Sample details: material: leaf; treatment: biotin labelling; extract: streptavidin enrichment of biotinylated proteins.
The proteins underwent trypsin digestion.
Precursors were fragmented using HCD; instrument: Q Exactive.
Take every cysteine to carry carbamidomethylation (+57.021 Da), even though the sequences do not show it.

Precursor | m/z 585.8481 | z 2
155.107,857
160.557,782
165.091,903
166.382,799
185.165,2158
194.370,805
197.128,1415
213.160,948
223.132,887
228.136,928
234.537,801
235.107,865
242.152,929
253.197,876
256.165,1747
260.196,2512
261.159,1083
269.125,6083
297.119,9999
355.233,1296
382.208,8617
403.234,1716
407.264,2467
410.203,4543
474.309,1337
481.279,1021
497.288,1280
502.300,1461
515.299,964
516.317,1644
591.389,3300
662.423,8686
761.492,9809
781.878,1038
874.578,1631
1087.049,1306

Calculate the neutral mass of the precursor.
1169.682 Da, where the mass equals 2 times (m/z − 1.00728).

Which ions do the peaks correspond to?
[(260.196, "y2 +LK"), (407.264, "y3 +F"), (591.389, "y5 +AL"), (662.423, "y6 +A"), (761.492, "y7 +V"), (874.578, "y8 +I"), (297.119, "b4"), (410.203, "b5 +I"), (269.125, "a4"), (382.208, "a5"), (185.165, "internal IV-CO"), (213.160, "internal IV"), (242.152, "internal GAI"), (256.165, "internal AAL"), (261.159, "internal LF"), (355.233, "internal AIVA"), (403.234, "internal AALF")]

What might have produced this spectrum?
(-17.03)-QGGAIVAALFLK [99%]

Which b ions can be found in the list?
b4 and b5.

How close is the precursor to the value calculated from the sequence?
Using the theoretical m/z of 585.8477, one obtains an error of +0.7 ppm.

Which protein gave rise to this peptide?
Leucine aminopeptidase 2, chloroplastic (LOC104241851, A0A1U7Y8G1, Nicotiana sylvestris), residues 521 to 532; it is shared, with other genes numbering 3.

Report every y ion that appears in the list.
y2, y3, y5, y6, y7 and y8.